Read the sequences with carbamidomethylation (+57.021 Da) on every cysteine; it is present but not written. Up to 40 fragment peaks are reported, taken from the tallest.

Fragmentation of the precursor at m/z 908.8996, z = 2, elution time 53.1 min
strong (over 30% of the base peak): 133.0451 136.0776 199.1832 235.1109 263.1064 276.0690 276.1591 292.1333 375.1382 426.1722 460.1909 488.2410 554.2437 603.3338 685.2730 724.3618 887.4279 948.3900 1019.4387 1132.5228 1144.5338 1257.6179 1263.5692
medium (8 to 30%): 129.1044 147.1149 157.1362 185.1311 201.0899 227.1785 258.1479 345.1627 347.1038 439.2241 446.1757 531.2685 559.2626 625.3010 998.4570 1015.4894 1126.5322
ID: DFYQMIACYHPDEK (confident, 99%)
Calculated mass: 1815.7596 Da | Mass error: +13.8 ppm | Explained intensity: 54% | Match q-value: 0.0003 | Precursor neutral mass: 1815.785 Da
Peak identities: 147.1149 = y1; 276.1591 = y2; 488.2410 = y4; 625.3010 = y5; 1019.4387 = y8; 1132.5228 = y9; 1263.5692 = y10; 263.1064 = b2; 426.1722 = b3; 685.2730 = b5; 129.1044 = y1-H2O; 258.1479 = y2-H2O; 235.1109 = a2; 157.1362 = int. IA-CO; 185.1311 = int. IA; 292.1333 = int. YQ; 345.1627 = int. IAC; 133.0451 = Imm-C(cam); 136.0776 = Imm-Y

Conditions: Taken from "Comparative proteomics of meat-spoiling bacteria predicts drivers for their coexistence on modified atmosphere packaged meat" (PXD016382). Experimental condition: material: bacterial cells; medium: meat simulation medium; time: exponential growth phase. The proteins were cleaved with trypsin. These are HCD spectra acquired on Q Exactive HF-X.